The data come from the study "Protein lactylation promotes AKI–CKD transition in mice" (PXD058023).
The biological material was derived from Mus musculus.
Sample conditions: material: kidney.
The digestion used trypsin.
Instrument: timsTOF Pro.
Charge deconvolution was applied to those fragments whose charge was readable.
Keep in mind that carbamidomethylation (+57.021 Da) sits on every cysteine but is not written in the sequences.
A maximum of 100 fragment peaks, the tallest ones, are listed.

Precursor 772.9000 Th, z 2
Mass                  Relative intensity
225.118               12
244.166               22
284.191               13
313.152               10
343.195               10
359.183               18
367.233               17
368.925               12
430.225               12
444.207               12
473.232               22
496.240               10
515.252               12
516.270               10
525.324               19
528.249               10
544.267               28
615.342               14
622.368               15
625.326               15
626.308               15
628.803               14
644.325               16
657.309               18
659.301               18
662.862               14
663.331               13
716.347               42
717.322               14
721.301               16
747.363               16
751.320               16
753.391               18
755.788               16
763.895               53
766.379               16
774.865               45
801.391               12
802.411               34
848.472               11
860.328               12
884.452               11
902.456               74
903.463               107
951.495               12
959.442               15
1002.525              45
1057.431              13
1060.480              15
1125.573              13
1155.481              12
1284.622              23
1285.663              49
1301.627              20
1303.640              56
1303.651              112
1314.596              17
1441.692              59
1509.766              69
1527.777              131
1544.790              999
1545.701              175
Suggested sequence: IQTSNVTNK(+86.04)NDPK
Est. probability: 0.90
Modified residues: hydroxyisobutyrylation on K9 | Monoisotopic mass: 1543.7842 Da | Matched intensity: 55% | Bond coverage: 10 of 12 | Protein: RNA-binding protein Raly (Raly, Q64012) | Protein's organism: Mus musculus | Measured neutral mass: 1543.785 Da | Order not shown by the fragments: N8-K9, P12-K13
Marked peaks:
244.166  y2+
359.183  y3+
473.232  y4+
801.391  y6+
902.456  y7+
1303.651  y11+
716.347  y12++
343.195  b3+
430.225  b4+
544.267  b5+
1301.627  b11+
884.452  y7-H2O+
225.118  b2-NH3+
625.326  b6-H2O+
626.308  b6-NH3+
1284.622  b11-NH3+
763.895  p-H2O++
1544.790  p+